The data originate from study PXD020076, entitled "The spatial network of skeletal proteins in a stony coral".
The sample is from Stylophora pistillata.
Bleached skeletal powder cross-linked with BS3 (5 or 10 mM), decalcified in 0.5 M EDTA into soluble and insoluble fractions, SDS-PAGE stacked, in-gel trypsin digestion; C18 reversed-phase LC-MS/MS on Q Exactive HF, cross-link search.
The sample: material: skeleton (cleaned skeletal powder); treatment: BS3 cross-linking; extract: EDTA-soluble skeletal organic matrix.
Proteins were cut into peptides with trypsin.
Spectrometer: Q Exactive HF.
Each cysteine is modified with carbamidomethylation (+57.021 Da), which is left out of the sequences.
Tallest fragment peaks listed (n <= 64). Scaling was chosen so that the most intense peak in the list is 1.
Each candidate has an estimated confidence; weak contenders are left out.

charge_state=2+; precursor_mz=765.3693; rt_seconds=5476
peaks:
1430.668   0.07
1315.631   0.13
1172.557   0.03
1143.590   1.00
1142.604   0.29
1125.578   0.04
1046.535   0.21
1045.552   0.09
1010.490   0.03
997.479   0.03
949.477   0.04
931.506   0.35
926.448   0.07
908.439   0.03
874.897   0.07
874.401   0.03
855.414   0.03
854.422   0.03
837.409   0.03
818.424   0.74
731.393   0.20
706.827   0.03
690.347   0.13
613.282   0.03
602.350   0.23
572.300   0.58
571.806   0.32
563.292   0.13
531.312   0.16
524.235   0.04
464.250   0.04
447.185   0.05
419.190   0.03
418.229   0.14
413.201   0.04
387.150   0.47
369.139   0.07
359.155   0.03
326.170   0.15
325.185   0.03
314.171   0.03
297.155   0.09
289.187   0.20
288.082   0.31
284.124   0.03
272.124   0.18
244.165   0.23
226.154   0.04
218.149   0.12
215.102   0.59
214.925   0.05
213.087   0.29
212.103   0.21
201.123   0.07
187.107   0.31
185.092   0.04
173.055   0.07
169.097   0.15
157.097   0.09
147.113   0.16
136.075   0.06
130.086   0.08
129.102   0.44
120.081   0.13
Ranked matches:
- VDGN[Deamidated]PN[Deamidated]LSAALEEAK | 99%
Calculated mass: 1528.7257 Da
Precursor mass error: -1.1 ppm
Source protein: Thrombospondin-like protein (M1TA62)
Position in protein: 62-76
Organism: Stylophora pistillata
Assignments: 129.102 y1-H2O | 130.086 y1-NH3 | 147.113 y1 | 173.055 int. DG | 185.092 int. N[Deamidated]P-CO | 187.107 a2 | 201.123 y2-NH3 | 213.087 int. N[Deamidated]P | 215.102 b2 | 218.149 y2 | 272.124 b3 | 288.082 int. DGN[Deamidated] | 314.171 int. ALE | 326.170 int. PN[Deamidated]L | 359.155 a4 | 369.139 b4-H2O | 387.150 b4 | 413.201 int. PN[Deamidated]LS | 563.292 y11-H2O++ | 572.300 y11++ | 706.827 y14-H2O++ | 731.393 y7 | 818.424 y8 | 931.506 y9 | 1046.535 y10 | 1125.578 y11-H2O | 1143.590 y11 | 1315.631 y13 | 1430.668 y14